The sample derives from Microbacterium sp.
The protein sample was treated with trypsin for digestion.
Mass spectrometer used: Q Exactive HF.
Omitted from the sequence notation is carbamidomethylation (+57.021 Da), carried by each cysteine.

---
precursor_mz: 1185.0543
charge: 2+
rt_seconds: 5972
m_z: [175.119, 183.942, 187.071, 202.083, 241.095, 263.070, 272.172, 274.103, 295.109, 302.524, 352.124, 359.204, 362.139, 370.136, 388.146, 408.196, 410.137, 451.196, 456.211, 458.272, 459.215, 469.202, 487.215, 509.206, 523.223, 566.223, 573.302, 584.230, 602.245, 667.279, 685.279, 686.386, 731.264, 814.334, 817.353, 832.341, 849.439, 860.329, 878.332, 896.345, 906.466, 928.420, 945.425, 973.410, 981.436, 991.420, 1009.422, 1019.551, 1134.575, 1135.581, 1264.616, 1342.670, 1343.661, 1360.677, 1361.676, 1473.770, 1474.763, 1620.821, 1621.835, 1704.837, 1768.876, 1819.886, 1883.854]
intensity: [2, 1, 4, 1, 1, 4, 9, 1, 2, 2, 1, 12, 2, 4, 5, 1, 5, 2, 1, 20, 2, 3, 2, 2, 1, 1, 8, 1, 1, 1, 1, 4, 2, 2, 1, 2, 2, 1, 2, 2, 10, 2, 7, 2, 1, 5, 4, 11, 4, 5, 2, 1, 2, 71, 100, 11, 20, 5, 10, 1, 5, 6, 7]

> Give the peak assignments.
  175.119 y1+
  272.172 y2+
  359.204 y3+
  458.272 y4+
  573.302 y5+
  686.386 y6+
  849.439 y7+
  906.466 y8+
  1019.551 y9+
  1134.575 y10+
  1360.677 y12+
  1473.770 y13+
  1620.821 y14+
  202.083 b3+
  388.146 b5+
  487.215 b6+
  602.245 b7+
  896.345 b9+
  1009.422 b10+
  1342.670 y12-H2O+
  1343.661 y12-NH3+
  241.095 b4-H2O+
  370.136 b5-H2O+
  469.202 b6-H2O+
  584.230 b7-H2O+
  685.279 b8-CH4SO+
  731.264 b8-H2O+
  878.332 b9-H2O+
  991.420 b10-H2O+
  981.436 a10+
  187.071 int(GE)
  263.070 int(DM(+15.99))
  274.103 int(SGE)
  295.109 int(M(+15.99)F)
  362.139 int(VDM(+15.99))
  408.196 int(M(+15.99)FL)
  410.137 int(DM(+15.99)F)
  509.206 int(VDM(+15.99)F)
  523.223 int(DM(+15.99)FL)
  1135.581 y10+ 13C
  1361.676 y12+ 13C

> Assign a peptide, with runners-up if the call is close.
GGSGEVDM(+15.99)FLPEDIGYIDVSPR
How sure: 0.99